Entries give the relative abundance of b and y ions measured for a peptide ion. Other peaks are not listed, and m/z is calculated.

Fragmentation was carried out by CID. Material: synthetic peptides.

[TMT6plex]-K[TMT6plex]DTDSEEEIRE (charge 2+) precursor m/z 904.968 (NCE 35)
> 304.162:2 y2
> 417.246:33 y3
> 503.284:1 b5^2+
> 546.288:14 y4
> 567.806:4 b6^2+
> 587.428:14 b1
> 632.327:10 b7^2+
> 675.331:24 y5
> 696.848:28 b8^2+
> 702.455:70 b2
> 753.390:13 b9^2+
> 803.503:4 b3
> 804.373:4 y6
> 831.441:47 b10^2+
> 918.530:100 b4
> 1005.562:3 b5
> 1006.432:4 y8
> 1107.480:54 y9
> 1134.604:19 b6
> 1222.507:13 y10
> 1263.647:16 b7
> 1392.689:33 b8
> 1505.774:3 b9

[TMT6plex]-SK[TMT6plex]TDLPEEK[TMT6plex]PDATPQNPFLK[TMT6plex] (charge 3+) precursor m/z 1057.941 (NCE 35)
> 376.276:19 y1
> 445.771:7 b4^2+
> 488.295:1 y6^2+
> 489.360:6 y2
> 536.821:2 y7^2+
> 587.345:1 y8^2+
> 615.361:2 b7^2+
> 622.864:2 y9^2+
> 636.428:4 y3
> 674.460:6 b2
> 679.882:4 b8^2+
> 728.904:7 y11^2+
> 733.481:32 y4
> 775.508:2 b3
> 847.524:9 y5
> 858.511:41 b9^2+
> 890.535:59 b4
> 907.532:32 y12^2+
> 964.551:100 b11^2+
> 972.054:24 y13^2+
> 975.582:5 y6
> 1000.069:18 b12^2+
> 1003.619:28 b5
> 1036.575:27 y14^2+
> 1072.635:36 y7
> 1085.101:11 y15^2+
> 1099.120:3 b14^2+
> 1141.643:67 y16^2+
> 1163.149:5 b15^2+
> 1173.683:7 y8
> 1199.157:2 y17^2+
> 1220.170:27 b16^2+
> 1229.714:14 b7
> 1244.720:47 y9
> 1249.681:2 y18^2+
> 1268.697:1 b17^2+
> 1342.231:18 b18^2+
> 1358.757:13 b8
> 1359.747:12 y10
> 1398.773:18 b19^2+
> 1428.310:5 y19^2+
> 1456.800:26 y11
> 1716.015:6 b9
> 1814.058:1 y12

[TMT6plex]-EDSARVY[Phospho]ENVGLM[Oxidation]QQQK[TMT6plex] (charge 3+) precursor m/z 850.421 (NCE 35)
> 359.213:12 b1
> 376.276:41 y1
> 380.729:3 y4^2+
> 394.709:21 b5^2+
> 444.243:6 b6^2+
> 454.247:10 y5^2+
> 474.240:68 b2
> 504.334:50 y2
> 539.300:5 y7^2+
> 561.272:7 b3
> 565.758:8 b7^2+
> 588.834:3 y8^2+
> 630.279:38 b8^2+
> 632.309:48 b4
> 645.856:3 y9^2+
> 687.300:75 b9^2+
> 710.377:1 y10^2+
> 736.835:100 b10^2+
> 760.451:52 y4
> 765.345:90 b11^2+
> 788.410:14 b5
> 821.887:81 b12^2+
> 881.426:3 y12^2+
> 887.478:10 b6
> 895.405:53 b13^2+
> 907.487:30 y5
> 959.434:49 b14^2+
> 994.995:3 y14^2+
> 1020.571:10 y6
> 1023.464:39 b15^2+
> 1038.511:76 y15^2+
> 1077.592:43 y7
> 1087.493:39 b16^2+
> 1096.024:9 y16^2+
> 1130.508:4 b7
> 1176.661:7 y8
> 1259.551:4 b8
> 1290.704:7 y9
> 1373.594:9 b9
> 1419.746:2 y10
> 1472.662:14 b10
> 1529.683:5 b11
> 1642.768:8 b12
> 1662.776:2 y11
> 1761.844:2 y12

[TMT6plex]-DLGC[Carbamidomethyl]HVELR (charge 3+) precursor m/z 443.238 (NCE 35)
> 175.119:7 y1
> 209.126:2 y3^2+
> 258.661:3 y4^2+
> 288.203:64 y2
> 327.190:40 y5^2+
> 345.197:57 b1
> 407.205:100 y6^2+
> 417.246:56 y3
> 435.716:5 y7^2+
> 456.234:24 b6^2+
> 458.281:6 b2
> 492.258:100 y8^2+
> 515.303:19 b3
> 516.314:76 y4
> 520.755:75 b7^2+
> 577.297:8 b8^2+
> 653.373:20 y5
> 675.333:57 b4
> 812.392:5 b5
> 813.404:3 y6
> 870.425:1 y7

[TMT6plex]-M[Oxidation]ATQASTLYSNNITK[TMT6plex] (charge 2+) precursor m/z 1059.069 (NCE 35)
> 376.276:38 y1
> 377.206:17 b1
> 448.243:6 b2
> 477.323:62 y2
> 549.290:13 b3
> 590.407:15 y3
> 591.340:13 y8^2+
> 677.349:28 b4
> 685.380:13 y10^2+
> 704.450:26 y4
> 748.386:19 b5
> 818.493:26 y5
> 835.418:19 b6
> 905.525:100 y6
> 936.466:23 b7
> 1068.589:85 y7
> 1181.673:47 y8
> 1212.613:30 b9
> 1282.720:38 y9
> 1299.645:6 b10
> 1369.752:62 y10
> 1413.688:11 b11
> 1440.790:51 y11
> 1527.731:11 b12
> 1568.848:21 y12
> 1640.815:17 b13
> 1669.896:15 y13
> 1740.933:19 y14
> 1741.863:28 b14